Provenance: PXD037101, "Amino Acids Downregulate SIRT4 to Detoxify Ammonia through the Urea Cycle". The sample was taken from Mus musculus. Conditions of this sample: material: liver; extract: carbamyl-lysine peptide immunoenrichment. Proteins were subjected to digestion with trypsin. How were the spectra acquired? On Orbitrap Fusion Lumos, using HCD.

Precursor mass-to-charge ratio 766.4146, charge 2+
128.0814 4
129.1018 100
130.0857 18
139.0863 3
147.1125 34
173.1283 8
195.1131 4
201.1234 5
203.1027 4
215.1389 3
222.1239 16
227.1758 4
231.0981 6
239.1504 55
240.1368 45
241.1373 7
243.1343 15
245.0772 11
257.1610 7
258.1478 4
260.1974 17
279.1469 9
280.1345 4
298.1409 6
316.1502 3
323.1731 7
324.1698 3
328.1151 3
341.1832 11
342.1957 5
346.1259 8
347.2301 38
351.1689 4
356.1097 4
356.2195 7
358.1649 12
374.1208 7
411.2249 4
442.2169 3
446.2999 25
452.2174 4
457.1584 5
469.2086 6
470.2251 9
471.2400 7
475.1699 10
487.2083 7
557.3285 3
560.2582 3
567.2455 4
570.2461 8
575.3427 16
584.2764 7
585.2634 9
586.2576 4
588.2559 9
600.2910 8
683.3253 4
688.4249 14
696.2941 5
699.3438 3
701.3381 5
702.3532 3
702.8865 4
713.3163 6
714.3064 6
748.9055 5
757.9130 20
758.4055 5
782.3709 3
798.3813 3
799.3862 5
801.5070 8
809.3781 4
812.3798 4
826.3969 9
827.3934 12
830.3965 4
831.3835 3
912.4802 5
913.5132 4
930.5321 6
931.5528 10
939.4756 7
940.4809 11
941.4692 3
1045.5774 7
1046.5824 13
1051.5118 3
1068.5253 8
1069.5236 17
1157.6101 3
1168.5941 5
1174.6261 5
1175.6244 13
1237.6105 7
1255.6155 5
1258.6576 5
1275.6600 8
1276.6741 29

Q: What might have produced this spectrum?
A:
1. QKTEDELLEVSLK (99%)

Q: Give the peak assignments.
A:
- y1-18, 129.10
- y1-17, 130.09
- y1, 147.11
- int SL-28, 173.13
- int SL, 201.12
- int TE-28, 203.10
- int EL-28, 215.14
- int LL, 227.18
- int TE, 231.10
- b2-18, 239.15
- b2-17, 240.14
- b2-17+i, 241.14
- int EL, 243.13
- int ED, 245.08
- b2, 257.16
- y2, 260.20
- int EVS-18, 298.14
- int EVS, 316.15
- int TED-18, 328.12
- b3-17, 341.18
- int TED, 346.13
- y3, 347.23
- int EDE-18, 356.11
- int ELL, 356.22
- int EDE, 374.12
- y4, 446.30
- b4-17, 470.23
- int TEDE, 475.17
- y5-18, 557.33
- y5, 575.34
- b5-18, 584.28
- y6, 688.42
- b6-18, 713.32
- b6-17, 714.31
- precursor-17(2+), 757.91
- y7, 801.51
- b7-18, 826.40
- b7-17, 827.39
- y8-17, 913.51
- b8-18, 939.48
- y9, 1045.58
- b9-18, 1068.53
- b9-17, 1069.52
- y10-17, 1157.61
- b10-17, 1168.59
- y10, 1174.63
- b11-17, 1255.62
- y11-17, 1258.66
- y11, 1275.66